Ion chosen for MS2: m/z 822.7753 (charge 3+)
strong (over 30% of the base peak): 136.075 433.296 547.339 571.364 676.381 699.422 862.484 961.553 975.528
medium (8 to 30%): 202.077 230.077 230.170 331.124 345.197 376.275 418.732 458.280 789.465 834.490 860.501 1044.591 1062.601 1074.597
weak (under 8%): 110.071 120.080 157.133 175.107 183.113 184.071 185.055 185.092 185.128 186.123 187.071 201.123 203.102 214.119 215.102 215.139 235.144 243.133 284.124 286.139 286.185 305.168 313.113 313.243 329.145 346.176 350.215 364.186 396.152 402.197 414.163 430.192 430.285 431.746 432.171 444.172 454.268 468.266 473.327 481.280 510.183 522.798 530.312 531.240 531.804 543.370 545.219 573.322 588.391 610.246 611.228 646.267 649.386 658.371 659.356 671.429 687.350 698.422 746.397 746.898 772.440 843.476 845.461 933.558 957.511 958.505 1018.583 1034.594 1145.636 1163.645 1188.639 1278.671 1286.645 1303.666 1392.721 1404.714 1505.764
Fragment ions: 376.275 = y1 +K[+229.1629], 433.296 = y2 +G, 547.339 = y3 +N, 676.381 = y4 +E, 789.465 = y5 +L, 860.501 = y6 +A, 975.528 = y7 +D, 1074.597 = y8 +V, 1188.639 = y9 +N, 1303.666 = y10 +N[+0.9840], 1404.714 = y11 +T, 1505.764 = y12 +T, 345.197 = b1 +[+229.1629]-D, 458.280 = b2 +L, 571.364 = b3 +L, 699.422 = b4 +Q, 862.484 = b5 +Y, 961.553 = b6 +V, 1062.601 = b7 +T, 1163.645 = b8 +T, 1278.671 = b9 +N[+0.9840], 1392.721 = b10 +N, 530.312 = y3-17, 658.371 = y4-18, 659.356 = y4-17, 772.440 = y5-17, 843.476 = y6-17, 957.511 = y7-18, 958.505 = y7-17, 1286.645 = y10-17, 845.461 = b5-17, 1044.591 = b7-18, 1145.636 = b8-18, 430.285 = a2, 543.370 = a3, 671.429 = a4, 834.490 = a5, 933.558 = a6, 157.133 = internal-AL-28, 175.107 = internal-TT-28, 183.113 = internal-VT-18, 185.092 = internal-TT-18, 185.128 = internal-AL, 186.123 = internal-NV-28, 187.071 = internal-DA, 201.123 = internal-VT, 203.102 = internal-TT, 214.119 = internal-NV, 215.102 = internal-VD, 215.139 = internal-LE-28, 230.077 = internal-N[+0.9840]N, 243.133 = internal-LE, 286.139 = internal-VDA, 313.113 = internal-TN[+0.9840]N-18, 329.145 = internal-N[+0.9840]NV, 331.124 = internal-TN[+0.9840]N, 346.176 = internal-YVT-18, 364.186 = internal-YVT, 430.192 = internal-TN[+0.9840]NV, 432.171 = internal-TTN[+0.9840]N, 444.172 = internal-N[+0.9840]NVD, 136.075 = Imm-Y, 230.170 = intact tag
Interpretation: [+229.1629]-DLLQYVTTN[+0.9840]NVDALENGK[+229.1629] (firm, 98%)
Formula: C102[13C]8H178N24[15N]2O37 | Mass error: -0.6 ppm | Source protein: Aminomethyltransferase (gcvT, A0A411DM20) | Location: 63-80

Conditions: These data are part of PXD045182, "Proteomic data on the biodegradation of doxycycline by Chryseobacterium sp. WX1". The specimen is from Chryseobacterium sp. P567. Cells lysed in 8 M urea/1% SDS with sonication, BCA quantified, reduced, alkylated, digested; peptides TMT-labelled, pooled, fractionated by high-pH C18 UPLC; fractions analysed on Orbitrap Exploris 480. Sample details: strain: WX1; material: cells; time: 24 h; medium: doxycycline degradation medium. Protease used: trypsin. MS instrument: Orbitrap Exploris 480 | fragmentation: HCD.